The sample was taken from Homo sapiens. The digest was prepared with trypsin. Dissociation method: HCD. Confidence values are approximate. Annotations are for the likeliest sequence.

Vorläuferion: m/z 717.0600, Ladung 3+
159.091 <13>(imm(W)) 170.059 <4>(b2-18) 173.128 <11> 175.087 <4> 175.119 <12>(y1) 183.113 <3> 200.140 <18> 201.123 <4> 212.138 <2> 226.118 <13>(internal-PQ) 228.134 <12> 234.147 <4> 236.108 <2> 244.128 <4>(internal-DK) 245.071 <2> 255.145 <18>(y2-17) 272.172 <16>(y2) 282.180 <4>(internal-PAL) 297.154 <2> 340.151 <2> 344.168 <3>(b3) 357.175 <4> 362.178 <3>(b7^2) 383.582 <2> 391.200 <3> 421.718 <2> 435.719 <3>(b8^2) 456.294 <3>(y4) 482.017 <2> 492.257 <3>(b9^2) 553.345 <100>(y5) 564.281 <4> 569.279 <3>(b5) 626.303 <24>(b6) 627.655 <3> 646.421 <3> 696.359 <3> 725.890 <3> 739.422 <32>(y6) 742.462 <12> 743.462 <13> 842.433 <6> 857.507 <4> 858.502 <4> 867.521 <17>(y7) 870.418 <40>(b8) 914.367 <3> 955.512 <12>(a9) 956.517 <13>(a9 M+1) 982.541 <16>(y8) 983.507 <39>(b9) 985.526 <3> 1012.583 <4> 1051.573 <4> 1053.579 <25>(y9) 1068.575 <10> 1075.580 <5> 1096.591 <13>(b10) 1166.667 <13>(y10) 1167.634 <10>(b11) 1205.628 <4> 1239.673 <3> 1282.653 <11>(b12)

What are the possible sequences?
[Carbamyl]-GSRPQGPFLIADKWPALPR (confident, 99%)

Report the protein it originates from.
Matrix metalloproteinase-9 (MMP9, P14780), residues 547 to 565.

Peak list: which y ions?
y1, y2, y4, y5, y6, y7, y8, y9 and y10.

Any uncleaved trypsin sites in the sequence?
Yes, 1; the enzyme did not cut after K13.

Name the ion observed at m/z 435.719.
You are looking at b8^2 at m/z 435.719, which corresponds to the first 8 residues (GSRPQGPF), charge 2+.